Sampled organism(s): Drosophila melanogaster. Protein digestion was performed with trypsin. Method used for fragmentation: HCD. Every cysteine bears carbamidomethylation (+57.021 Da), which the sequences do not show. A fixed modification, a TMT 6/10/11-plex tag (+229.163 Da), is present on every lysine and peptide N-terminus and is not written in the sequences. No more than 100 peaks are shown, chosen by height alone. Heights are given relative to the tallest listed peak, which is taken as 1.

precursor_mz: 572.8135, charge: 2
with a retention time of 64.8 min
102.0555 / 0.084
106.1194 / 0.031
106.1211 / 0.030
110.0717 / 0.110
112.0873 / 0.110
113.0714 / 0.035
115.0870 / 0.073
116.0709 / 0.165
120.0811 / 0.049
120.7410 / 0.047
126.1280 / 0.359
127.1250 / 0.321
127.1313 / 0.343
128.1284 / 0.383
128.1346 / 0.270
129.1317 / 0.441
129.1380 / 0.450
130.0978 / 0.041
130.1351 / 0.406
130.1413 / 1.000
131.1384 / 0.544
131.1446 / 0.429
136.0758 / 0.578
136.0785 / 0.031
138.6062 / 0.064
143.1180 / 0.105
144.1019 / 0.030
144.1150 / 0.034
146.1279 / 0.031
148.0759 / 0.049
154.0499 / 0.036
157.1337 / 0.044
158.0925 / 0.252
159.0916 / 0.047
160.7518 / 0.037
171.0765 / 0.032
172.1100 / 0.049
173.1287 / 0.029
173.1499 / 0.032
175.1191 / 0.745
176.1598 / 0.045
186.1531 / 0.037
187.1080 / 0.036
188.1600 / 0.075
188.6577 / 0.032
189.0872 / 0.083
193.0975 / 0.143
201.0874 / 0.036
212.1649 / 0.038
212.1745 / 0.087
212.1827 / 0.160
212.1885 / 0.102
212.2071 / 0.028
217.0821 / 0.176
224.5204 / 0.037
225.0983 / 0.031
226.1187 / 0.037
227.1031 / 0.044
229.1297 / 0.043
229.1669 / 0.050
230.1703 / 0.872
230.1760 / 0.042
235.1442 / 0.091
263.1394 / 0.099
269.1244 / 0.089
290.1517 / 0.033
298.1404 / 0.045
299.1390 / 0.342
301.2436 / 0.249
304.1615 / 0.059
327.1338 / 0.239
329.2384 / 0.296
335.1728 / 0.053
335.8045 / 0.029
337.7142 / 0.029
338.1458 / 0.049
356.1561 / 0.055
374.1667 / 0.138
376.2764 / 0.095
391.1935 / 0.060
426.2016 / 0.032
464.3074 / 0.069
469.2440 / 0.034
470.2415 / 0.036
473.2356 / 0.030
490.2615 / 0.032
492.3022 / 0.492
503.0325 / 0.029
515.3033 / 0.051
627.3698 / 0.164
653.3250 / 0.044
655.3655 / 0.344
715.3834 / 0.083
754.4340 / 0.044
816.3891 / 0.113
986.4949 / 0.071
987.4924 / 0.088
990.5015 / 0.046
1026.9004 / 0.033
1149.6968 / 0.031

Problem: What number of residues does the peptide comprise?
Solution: Residues: 7.

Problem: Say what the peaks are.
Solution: 102.0555 -> E immonium; 112.0873 -> R-17 immonium; 126.1280 -> reporter; 127.1250 -> reporter; 127.1313 -> reporter; 128.1284 -> reporter; 128.1346 -> reporter; 129.1317 -> reporter; 129.1380 -> reporter; 130.1351 -> reporter; 130.1413 -> reporter; 131.1384 -> reporter; 131.1446 -> reporter; 136.0758 -> Y immonium; 158.0925 -> y1-17; 175.1191 -> y1; 230.1703 -> intact tag; 301.2436 -> a1; 304.1615 -> y2; 329.2384 -> b1; 374.1667 -> y3-17; 391.1935 -> y3; 426.2016 -> internal-YYV; 464.3074 -> a2; 473.2356 -> y4-17; 490.2615 -> y4; 492.3022 -> b2; 627.3698 -> a3; 653.3250 -> y5; 655.3655 -> b3; 754.4340 -> b4; 816.3891 -> y6

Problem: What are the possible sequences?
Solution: {"VYYVSER": 0.99}

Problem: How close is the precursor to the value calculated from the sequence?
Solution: The error is -0.2 ppm relative to the theoretical m/z of 572.8136.

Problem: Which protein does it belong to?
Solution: 60S ribosome subunit biogenesis protein NIP7 homolog (anon-WO0118547.410, Q9VC28), residues 44 to 50.

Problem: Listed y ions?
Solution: y1, y2, y3, y4, y5 and y6.

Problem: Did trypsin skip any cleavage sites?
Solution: Count: 0.